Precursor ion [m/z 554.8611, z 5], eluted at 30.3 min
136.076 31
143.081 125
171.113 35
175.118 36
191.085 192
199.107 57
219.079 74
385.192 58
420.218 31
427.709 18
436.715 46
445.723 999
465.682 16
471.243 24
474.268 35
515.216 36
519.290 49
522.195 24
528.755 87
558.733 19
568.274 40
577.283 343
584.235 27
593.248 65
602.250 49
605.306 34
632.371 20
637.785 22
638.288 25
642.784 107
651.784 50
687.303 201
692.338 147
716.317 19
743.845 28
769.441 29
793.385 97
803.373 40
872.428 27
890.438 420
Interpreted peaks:
175.118 → y(1) +R
420.218 → y(4) +SAS
519.290 → y(5) +V
632.371 → y(6) +I
471.243 → y(9)^2 +GDH
528.755 → y(10)^2 +N(deam)
577.283 → y(11)^2 +P
385.192 → y(11)^3
465.682 → b(8)^2
515.216 → b(9)^2 +V
558.733 → b(10)^2 +S
602.250 → b(11)^2 +S
651.784 → b(12)^2 +V
687.303 → b(13)^2 +A
743.845 → b(14)^2 +I
568.274 → y(11)-H2O^2
593.248 → b(11)-H2O^2
642.784 → b(12)-H2O^2
522.195 → int. PN(deam)GDH
Possible sequences: {"TMHGHDHNVSSVAIMPN(deam)GDHIVSASR": 0.98}
PTMs: deamidation on N17
Chemical formula: C114H180N38O39S2
Mass error: -0.7 ppm
Matched intensity: 34%
Bonds covered: 14 of 25
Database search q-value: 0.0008
Species: Homo sapiens
Order not fixed by the main ion series: T1-N8, G18-H20, S23-S25

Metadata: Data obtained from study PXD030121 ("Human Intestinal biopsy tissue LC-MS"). Organism: Homo sapiens. Recorded for this sample: material: colon biopsy tissue; clinical group: severe ulcerative colitis; treatment: none (no infliximab history). The enzyme used for digestion was trypsin. Acquisition: HCD on Orbitrap Exploris 480.